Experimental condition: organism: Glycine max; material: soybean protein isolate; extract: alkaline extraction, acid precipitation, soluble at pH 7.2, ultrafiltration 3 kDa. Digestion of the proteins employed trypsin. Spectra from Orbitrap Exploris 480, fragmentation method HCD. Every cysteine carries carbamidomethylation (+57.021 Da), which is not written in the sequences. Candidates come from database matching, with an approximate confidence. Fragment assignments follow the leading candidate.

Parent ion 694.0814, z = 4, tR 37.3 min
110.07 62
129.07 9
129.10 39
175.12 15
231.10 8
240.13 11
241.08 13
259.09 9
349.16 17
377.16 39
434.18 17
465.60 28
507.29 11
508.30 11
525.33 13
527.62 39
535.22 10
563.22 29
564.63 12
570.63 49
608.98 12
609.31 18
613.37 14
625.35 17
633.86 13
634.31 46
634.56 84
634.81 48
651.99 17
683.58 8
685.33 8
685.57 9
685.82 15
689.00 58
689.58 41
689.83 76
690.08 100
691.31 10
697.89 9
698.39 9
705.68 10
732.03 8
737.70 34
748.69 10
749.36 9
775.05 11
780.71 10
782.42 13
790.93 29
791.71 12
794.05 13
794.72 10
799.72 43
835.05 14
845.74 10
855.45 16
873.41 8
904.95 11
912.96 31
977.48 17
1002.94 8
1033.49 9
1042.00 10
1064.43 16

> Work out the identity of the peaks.
y(1) 175.12
y(4) 525.33
y(8)²⁺ 507.29
y(10)²⁺ 633.86
y(11)²⁺ 697.89
y(11)³⁺ 465.60
y(13)²⁺ 790.93
y(13)³⁺ 527.62
y(14)²⁺ 855.45
y(14)³⁺ 570.63
y(15)²⁺ 912.96
y(15)³⁺ 608.98
y(16)²⁺ 977.48
y(16)³⁺ 651.99
y(17)²⁺ 1042.00
y(18)³⁺ 737.70
y(19)³⁺ 780.71
y(20)³⁺ 799.72
y(21)⁴⁺ 634.31
b(3) 377.16
b(4) 434.18
b(5) 563.22
b(6) 691.31
b(9) 1064.43
b(17)²⁺ 1002.94
y(4)-NH3 508.30
y(10)-NH3²⁺ 625.35
y(13)-NH3²⁺ 782.42
y(17)-NH3²⁺ 1033.49
a(3) 349.16
a(5) 535.22
parent-H2O⁴⁺ 689.58
parent-NH3⁴⁺ 689.83
int. EE-CO 231.10
int. EE-H2O 241.08
int. EE 259.09
immonium H 110.07
y(15)³⁺+i 609.31
y(21)⁴⁺+i 634.56
y(21)⁴⁺+2i 634.81
parent-NH3⁴⁺+i 690.08
y(11)²⁺+i 698.39

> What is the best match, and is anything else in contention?
[Gln->pyro-Glu]-QQHGEKEEDEGEQPRPFPFPRPR 99%